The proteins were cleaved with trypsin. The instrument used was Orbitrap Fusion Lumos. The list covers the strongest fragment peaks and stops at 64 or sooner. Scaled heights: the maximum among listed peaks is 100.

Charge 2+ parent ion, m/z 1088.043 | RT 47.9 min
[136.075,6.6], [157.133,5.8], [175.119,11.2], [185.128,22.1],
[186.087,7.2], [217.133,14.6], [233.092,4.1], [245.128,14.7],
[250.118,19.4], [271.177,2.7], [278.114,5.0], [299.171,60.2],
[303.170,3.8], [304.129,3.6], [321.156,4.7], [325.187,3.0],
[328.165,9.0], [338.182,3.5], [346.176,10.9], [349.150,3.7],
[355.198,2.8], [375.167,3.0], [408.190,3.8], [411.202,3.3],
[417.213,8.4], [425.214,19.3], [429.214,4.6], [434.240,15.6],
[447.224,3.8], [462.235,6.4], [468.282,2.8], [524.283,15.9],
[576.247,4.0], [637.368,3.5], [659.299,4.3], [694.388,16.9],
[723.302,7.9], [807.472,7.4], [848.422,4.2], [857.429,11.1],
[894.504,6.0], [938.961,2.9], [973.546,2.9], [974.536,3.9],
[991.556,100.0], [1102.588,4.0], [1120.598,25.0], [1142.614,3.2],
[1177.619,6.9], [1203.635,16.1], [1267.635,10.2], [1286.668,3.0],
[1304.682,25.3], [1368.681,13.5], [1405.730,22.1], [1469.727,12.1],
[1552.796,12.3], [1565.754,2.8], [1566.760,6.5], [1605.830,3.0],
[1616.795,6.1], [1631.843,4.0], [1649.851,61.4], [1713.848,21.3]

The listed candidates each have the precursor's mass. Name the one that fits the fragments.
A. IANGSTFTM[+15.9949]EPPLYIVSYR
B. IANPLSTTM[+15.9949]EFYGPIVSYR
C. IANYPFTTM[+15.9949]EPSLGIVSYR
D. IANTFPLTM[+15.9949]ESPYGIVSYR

Answer: C
Number of matched b and y ions: 9 for A, 8 for B, 20 for C and 10 for D.

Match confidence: 99%
Peak labels:
136.075 immonium Y
157.133 a2
175.119 y1
185.128 b2
186.087 internal AN
217.133 internal PF-CO
245.128 internal PF
250.118 internal NY-CO
271.177 a3
278.114 internal NY
299.171 b3
321.156 y2-NH3
328.165 internal PFT-H2O
338.182 y2
346.176 internal PFT
349.150 internal ANY
355.198 internal PSLG
375.167 internal NYP
408.190 y3-NH3
425.214 y3
434.240 a4
447.224 internal PFTT
462.235 b4
468.282 internal PSLGI
524.283 y4
637.368 y5
694.388 y6
723.302 internal PFTTM[+15.9949]E
807.472 y7
848.422 y15-H2O++
857.429 y15++
894.504 y8
938.961 y16++
973.546 y9-H2O
974.536 y9-NH3
991.556 y9
1102.588 y10-H2O
1120.598 y10
1203.635 y11-CH4SO
1267.635 y11
1304.682 y12-CH4SO
1368.681 y12
1405.730 y13-CH4SO
1469.727 y13
1552.796 y14-CH4SO
1616.795 y14
1649.851 y15-CH4SO
1713.848 y15